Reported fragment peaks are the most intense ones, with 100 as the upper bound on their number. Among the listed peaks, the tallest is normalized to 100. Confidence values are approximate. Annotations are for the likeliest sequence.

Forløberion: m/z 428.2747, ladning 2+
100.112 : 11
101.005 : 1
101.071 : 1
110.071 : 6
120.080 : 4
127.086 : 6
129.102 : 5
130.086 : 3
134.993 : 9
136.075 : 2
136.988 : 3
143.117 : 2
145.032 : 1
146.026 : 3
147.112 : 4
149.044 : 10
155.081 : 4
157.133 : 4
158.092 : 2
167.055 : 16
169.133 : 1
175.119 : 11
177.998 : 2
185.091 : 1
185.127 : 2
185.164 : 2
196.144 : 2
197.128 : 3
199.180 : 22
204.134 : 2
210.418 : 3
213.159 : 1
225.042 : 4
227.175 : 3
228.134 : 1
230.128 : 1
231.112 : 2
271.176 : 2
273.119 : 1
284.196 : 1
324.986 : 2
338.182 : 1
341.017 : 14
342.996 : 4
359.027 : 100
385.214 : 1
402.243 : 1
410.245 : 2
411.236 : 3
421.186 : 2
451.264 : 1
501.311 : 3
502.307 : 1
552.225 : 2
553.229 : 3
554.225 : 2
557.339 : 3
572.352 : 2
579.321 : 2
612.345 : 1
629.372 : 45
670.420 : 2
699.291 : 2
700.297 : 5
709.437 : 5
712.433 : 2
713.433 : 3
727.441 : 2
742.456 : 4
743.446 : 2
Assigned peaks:
175.119  y1 +R
402.243  y3 +NL
501.311  y4 +V
572.352  y5 +A
629.372  y6 +G
742.456  y7 +I
227.175  b2 +LI
284.196  b3 +G
158.092  y1-NH3
271.176  y2-NH3
385.214  y3-NH3
612.345  y6-NH3
199.180  a2
228.134  int(GAV)
Top candidate: LIGAVNLR
Confidence: high, 99%
Lower-ranked matches: none in contention
Mods: none | Monoisotopic mass: 854.5338 Da | Error: +1.2 ppm | Share of listed intensity explained: 26% | Bond coverage: 6 of 7 | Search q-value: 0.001 | Observed mass: 854.535 Da | Residues whose order the peaks leave open: N6-L7

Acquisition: The protease used was trypsin. Acquisition was done on Q Exactive HF.